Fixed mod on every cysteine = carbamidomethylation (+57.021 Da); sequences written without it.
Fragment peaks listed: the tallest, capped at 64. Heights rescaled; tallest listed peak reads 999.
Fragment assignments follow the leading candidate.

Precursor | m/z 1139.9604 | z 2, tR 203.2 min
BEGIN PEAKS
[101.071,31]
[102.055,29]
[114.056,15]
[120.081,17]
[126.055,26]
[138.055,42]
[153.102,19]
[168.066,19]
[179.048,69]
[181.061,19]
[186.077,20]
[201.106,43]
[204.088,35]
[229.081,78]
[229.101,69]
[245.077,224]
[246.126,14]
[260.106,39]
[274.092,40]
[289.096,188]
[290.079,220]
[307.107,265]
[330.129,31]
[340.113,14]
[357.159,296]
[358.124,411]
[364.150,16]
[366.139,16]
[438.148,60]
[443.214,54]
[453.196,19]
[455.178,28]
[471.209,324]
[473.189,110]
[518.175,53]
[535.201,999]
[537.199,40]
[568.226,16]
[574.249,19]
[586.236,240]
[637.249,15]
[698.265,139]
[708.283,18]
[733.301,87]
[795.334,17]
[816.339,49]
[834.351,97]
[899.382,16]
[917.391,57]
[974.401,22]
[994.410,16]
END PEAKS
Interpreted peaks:
179.048  y1 +C
307.107  y2 +Q
438.148  y3 +M
535.201  y4 +P
698.265  y5 +Y
114.056  b1 +[Acetyl]-A
229.081  b2 +D
358.124  b3 +E
471.209  b4 +I
586.236  b5 +D
733.301  b6 +F
834.351  b7 +T
289.096  y2-H2O
290.079  y2-NH3
518.175  y4-NH3
340.113  b3-H2O
453.196  b4-H2O
568.226  b5-H2O
816.339  b7-H2O
917.391  b8-H2O
974.401  b9-H2O
330.129  a3
443.214  a4
201.106  int PM-CO
229.101  int PM
245.077  int DE
260.106  int MQ
357.159  int PMQ
364.150  int DFT
473.189  int DEID
101.071  immonium Q
102.055  immonium E
120.081  immonium F
ID: [Acetyl]-ADEIDFTTGDAGASSTYPMQC (prob. 0.99)
Modified residues: acetylation on the N-terminus
Formula: C94H139N23O39S2
Calculated mass: 2277.9042 Da
Error: +0.9 ppm
Bonds covered: 12 of 20
Organism: Homo sapiens

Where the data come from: The origin of the sample is Homo sapiens. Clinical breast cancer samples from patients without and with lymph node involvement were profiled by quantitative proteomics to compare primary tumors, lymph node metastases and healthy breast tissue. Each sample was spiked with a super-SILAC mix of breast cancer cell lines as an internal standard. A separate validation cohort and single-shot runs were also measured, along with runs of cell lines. Which fragmentation method? HCD.